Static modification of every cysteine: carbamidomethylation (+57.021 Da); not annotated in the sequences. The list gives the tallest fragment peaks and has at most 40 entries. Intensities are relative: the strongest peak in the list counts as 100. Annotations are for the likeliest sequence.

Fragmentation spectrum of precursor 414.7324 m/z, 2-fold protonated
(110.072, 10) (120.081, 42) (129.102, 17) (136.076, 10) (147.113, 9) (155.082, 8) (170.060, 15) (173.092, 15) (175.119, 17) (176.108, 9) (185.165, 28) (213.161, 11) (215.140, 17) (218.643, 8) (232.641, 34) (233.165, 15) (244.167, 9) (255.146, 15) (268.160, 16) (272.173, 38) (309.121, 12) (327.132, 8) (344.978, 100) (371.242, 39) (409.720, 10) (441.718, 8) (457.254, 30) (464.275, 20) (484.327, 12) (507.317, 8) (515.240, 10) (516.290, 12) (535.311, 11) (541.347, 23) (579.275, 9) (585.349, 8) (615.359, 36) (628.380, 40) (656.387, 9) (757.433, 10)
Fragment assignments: 175.119 y1 +R; 272.173 y2 +P; 371.242 y3 +V; 484.327 y4 +I; 541.347 y5 +G; 628.380 y6 +S; 255.146 y2-NH3; 327.132 b4-H2O; 173.092 a2
Rank 1: EASGIVPR, probability 0.99
Chemical formula: C35H61N11O12; Explained intensity: 27%; Protein match: NADH dehydrogenase [ubiquinone] 1 alpha subcomplex subunit 2 (ndua-2, Q9XWG2); Location: 51-58; Precursor neutral mass: 827.450 Da; Residues the ladder does not order: E1-A2
Probable second peptide in the scan: LEELTAKPNAR, 3+, precursor 414.57. Ions: 457.254 y4; 585.349 y5; 656.387 y6; 757.433 y7

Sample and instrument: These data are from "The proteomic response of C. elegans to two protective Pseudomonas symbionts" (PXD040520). The sample comes from Caenorhabditis elegans. Recorded for this sample: material: whole body; genotype: wild type; treatment: Pseudomonas lurida MYb11; time: 12 h post L4 (young adult); medium: peptone-free medium plates. Digestion protease: trypsin. Precursors were fragmented using HCD; instrument: Orbitrap Fusion Lumos.